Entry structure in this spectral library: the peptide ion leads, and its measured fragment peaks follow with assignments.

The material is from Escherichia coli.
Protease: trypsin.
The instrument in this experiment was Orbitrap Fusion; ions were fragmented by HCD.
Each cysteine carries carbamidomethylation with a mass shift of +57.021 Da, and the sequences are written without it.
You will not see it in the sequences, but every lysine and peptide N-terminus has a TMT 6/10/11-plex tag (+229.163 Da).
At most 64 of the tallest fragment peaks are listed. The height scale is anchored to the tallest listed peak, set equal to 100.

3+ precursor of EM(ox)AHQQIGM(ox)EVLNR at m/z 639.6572
110.071 : 80 = immonium H
113.756 : 10
113.794 : 12
120.054 : 11
120.069 : 11
153.066 : 10
159.091 : 33
160.459 : 10
175.119 : 17 = y1
181.244 : 15
181.605 : 50
181.612 : 80
182.568 : 10
225.395 : 10
230.176 : 25
290.124 : 19
311.681 : 13
325.679 : 11
334.192 : 18
343.681 : 32
357.679 : 30 = b4(2+)
358.196 : 10
376.282 : 32
389.708 : 48
398.221 : 16
421.708 : 50 = b5(2+)
430.221 : 24
435.729 : 16
436.230 : 33
449.726 : 21
453.738 : 27
485.738 : 36 = b6(2+)
501.314 : 15 = y4
510.279 : 11
513.293 : 32 = b3-CH4SO
519.768 : 11
543.268 : 22
560.366 : 100
571.727 : 10
571.778 : 22
577.291 : 11 = b3
591.315 : 20
597.325 : 10
612.649 : 23
613.296 : 38
618.324 : 16 = p-CH4SO(3+)
622.358 : 15
622.798 : 11
630.357 : 12 = y5
650.351 : 24 = b4-CH4SO
660.339 : 11
663.380 : 10
686.353 : 10 = a4
714.350 : 29 = b4
733.393 : 12
761.386 : 32
770.414 : 75
831.518 : 12
832.523 : 17
834.414 : 29 = y7
883.497 : 33
898.449 : 11
1011.557 : 19
1122.589 : 10
Confidence: firm, 99%

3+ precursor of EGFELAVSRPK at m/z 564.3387
110.071 : 1
176.165 : 2
181.253 : 1
181.608 : 5
188.165 : 2
227.113 : 2
230.176 : 13
237.170 : 4 = y2(2+)
248.187 : 2
306.708 : 2 = y3-NH3(2+)
315.202 : 2
315.221 : 1 = y3(2+)
331.224 : 3 = a1
358.737 : 1 = y4(2+)
359.218 : 4 = b1
376.281 : 8 = y1
403.221 : 2
416.240 : 2 = b2
438.739 : 2
448.270 : 2
448.771 : 5
473.334 : 26 = y2
500.332 : 11 = y7(2+)
544.655 : 1
555.814 : 1
558.335 : 8 = p-H2O(3+)
595.842 : 2
609.840 : 8 = b9(2+)
612.408 : 3 = y3-NH3
638.387 : 2 = y9(2+)
658.367 : 1 = b10(2+)
664.355 : 2 = a4
666.898 : 12 = y10(2+)
667.371 : 6
677.371 : 1
692.350 : 17 = b4
699.440 : 8 = y4-NH3
716.466 : 1 = y4
722.413 : 1
731.418 : 8
749.420 : 1
757.931 : 4
758.425 : 10
766.435 : 2
766.937 : 100
780.934 : 3
787.422 : 1 = b5-H2O
798.508 : 3 = y5-NH3
805.434 : 9 = b5
815.535 : 2 = y5
841.523 : 1
869.545 : 1 = y6-NH3
876.470 : 13 = b6
886.572 : 3 = y6
975.538 : 3 = b7
999.656 : 2 = y7
1060.539 : 1
1079.596 : 2
1128.697 : 1 = y8
1174.656 : 3
1303.700 : 1
1332.790 : 1 = y10
1357.712 : 2
1374.734 : 11
Confidence: firm, 99%

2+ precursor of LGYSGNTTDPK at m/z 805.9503
148.743 : 2
148.751 : 2
148.756 : 2
148.760 : 2
148.765 : 3
148.773 : 4
148.778 : 3
148.782 : 6
148.787 : 8
148.791 : 6
148.795 : 16
148.800 : 23
148.805 : 15
148.810 : 6
148.814 : 9
148.819 : 6
148.823 : 4
148.827 : 4
148.836 : 3
148.840 : 2
148.844 : 2
148.849 : 2
148.858 : 2
148.871 : 2
159.139 : 2
176.166 : 6
181.606 : 7
181.613 : 2
188.166 : 3
230.176 : 40
315.202 : 6
315.265 : 7 = a1
343.260 : 10 = b1
376.281 : 8 = y1
400.281 : 8 = b2
473.334 : 100 = y2
535.350 : 6 = a3
563.344 : 8 = b3
622.381 : 2 = a4
650.376 : 5 = b4
701.372 : 2
707.398 : 2 = b5
757.882 : 4
784.437 : 2
797.444 : 3 = p-NH3(2+)
797.935 : 2
821.439 : 3 = b6
822.441 : 3
895.495 : 2
922.485 : 2 = b7
923.491 : 2
1024.537 : 2
1049.554 : 2
1067.578 : 3
1095.536 : 3
1121.549 : 4 = b9-NH3
1122.535 : 4
1138.560 : 22 = b9
1139.563 : 51
1269.638 : 3
1435.746 : 2
1436.731 : 2
1452.749 : 2
1453.758 : 21
Confidence: firm, 99%